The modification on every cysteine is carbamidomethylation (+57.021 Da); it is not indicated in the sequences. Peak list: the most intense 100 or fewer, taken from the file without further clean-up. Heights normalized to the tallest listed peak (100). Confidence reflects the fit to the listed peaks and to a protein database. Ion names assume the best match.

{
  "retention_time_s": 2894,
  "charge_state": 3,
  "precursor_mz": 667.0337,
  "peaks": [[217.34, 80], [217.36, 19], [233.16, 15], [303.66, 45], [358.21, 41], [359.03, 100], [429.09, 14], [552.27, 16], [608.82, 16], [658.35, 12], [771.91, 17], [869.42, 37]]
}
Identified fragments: y3 = 358.21; b9^2+ = 552.27; b10^2+ = 608.82; b11^2+ = 658.35; b13^2+ = 771.91; b7 = 869.42
Suggested sequence: REPVVCQPHLVLNVPNK [fairly confident]
Formula: C88H147N27O24S
Error: -2.0 ppm
Cleavages seen: 6 of 16
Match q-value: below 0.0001
Source protein: Thymidylate synthase (thyA, Q8DUI4)
Location: 234-250

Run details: Species of origin: Streptococcus mutans serotype C. Recorded for this sample: material: cytoplasmic membrane; medium: Terleckyj defined medium; genotype: wild type. Proteins were cut into peptides with trypsin. Acquisition was done on Q Exactive HF.